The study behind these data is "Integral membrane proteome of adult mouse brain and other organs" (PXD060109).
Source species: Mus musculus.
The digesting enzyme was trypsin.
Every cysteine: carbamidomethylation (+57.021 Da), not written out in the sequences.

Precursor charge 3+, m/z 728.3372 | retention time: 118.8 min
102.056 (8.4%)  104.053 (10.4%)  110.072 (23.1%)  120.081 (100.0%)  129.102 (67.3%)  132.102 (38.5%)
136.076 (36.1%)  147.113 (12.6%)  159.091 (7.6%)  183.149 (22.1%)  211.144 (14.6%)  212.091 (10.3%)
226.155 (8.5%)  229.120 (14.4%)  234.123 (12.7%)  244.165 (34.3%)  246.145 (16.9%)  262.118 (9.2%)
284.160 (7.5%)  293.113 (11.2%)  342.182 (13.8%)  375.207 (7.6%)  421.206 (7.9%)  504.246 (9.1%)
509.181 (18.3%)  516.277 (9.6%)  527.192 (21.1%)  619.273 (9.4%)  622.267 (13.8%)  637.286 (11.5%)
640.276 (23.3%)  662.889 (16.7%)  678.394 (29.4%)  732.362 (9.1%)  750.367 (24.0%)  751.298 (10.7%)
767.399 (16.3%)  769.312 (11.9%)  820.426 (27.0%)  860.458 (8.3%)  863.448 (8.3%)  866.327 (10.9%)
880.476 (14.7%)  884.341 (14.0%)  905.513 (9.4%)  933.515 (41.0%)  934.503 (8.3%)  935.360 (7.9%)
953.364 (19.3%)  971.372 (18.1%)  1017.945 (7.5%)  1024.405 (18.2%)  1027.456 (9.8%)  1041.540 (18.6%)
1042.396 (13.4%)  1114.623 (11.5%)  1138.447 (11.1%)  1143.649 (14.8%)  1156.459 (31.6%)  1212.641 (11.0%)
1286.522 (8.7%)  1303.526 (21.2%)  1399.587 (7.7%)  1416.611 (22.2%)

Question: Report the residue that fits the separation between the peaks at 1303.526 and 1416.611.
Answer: The two peaks differ by 113.085; this matches leucine or isoleucine (L/I), residue mass 113.084.

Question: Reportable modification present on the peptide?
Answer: No modifications to list.

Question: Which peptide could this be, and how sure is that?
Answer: EEMHLEDSANFIKYETNL 0.99

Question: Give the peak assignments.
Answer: y1 = 132.10; y2 = 246.15; y6 = 767.40; y7 = 880.48; y10 = 1212.64; b4 = 527.19; b5 = 640.28; b6 = 769.31; b7 = 884.34; b8 = 971.37; b10 = 1156.46; b11 = 1303.53; b12 = 1416.61; y2-17 = 229.12; y6-17 = 750.37; y7-17 = 863.45; b4-18 = 509.18; b5-18 = 622.27; b6-18 = 751.30; b7-18 = 866.33; b8-18 = 953.36; b9-18 = 1024.41; b10-18 = 1138.45; b12-17 = 1399.59; b17-17^2 = 1017.95; a1 = 102.06; internal NF-28 = 234.12; internal NF = 262.12; internal YE = 293.11; internal KYE = 421.21; immonium M = 104.05; immonium H = 110.07; immonium F = 120.08; immonium Y = 136.08